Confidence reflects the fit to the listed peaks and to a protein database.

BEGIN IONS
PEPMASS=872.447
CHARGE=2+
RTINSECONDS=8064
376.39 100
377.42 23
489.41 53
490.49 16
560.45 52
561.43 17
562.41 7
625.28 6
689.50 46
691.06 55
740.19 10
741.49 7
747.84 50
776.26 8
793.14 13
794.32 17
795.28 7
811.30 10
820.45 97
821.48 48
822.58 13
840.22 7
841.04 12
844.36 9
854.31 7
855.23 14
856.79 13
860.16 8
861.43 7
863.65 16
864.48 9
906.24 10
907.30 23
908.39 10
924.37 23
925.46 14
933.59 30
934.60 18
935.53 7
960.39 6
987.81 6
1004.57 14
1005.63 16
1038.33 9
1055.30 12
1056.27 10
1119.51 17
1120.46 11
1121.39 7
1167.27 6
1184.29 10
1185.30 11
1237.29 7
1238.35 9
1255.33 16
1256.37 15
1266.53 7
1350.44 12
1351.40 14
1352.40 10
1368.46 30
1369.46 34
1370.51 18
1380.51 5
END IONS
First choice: SYLNM(ox)DAIMEAIK(tmt)
Probability: 0.99
Other candidates: n/a
Modified residues: oxidation on M5 and a TMT 6/10/11-plex tag on K13; Matched intensity: 73%; From protein: Propionyl-CoA carboxylase alpha chain, mitochondrial (Pcca, Q91ZA3); Taxon: Mus musculus
Marked peaks: 376.39 y1; 377.42 y1 13C; 489.41 y2; 490.49 y2 13C; 560.45 y3; 561.43 y3 13C; 625.28 b5; 689.50 y4; 691.06 y10^2; 740.19 b6; 747.84 y11^2; 794.32 b7-17; 795.28 b7-17 13C; 811.30 b7; 820.45 y5; 821.48 y5 13C; 863.65 p-18^2; 907.30 b8-17; 908.39 b8-17 13C; 924.37 b8; 925.46 b8 13C; 933.59 y6; 934.60 y6 13C; 1004.57 y7; 1038.33 b9-17; 1055.30 b9; 1056.27 b9 13C; 1119.51 y8; 1120.46 y8 13C; 1167.27 b10-17; 1184.29 b10; 1266.53 y9; 1368.46 b12; 1380.51 y10

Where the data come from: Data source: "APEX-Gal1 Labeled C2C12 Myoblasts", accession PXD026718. Organism of origin: Mus musculus. Sample details: strain: C2C12; material: myoblast cells; treatment: APEX-galectin-1 proximity labeling; extract: streptavidin enrichment of biotinylated proteins. The sample was digested using trypsin. MS2 spectra: CID, acquired on Orbitrap Fusion. Low-resolution MS/MS; allow 0.5 m/z on fragment masses.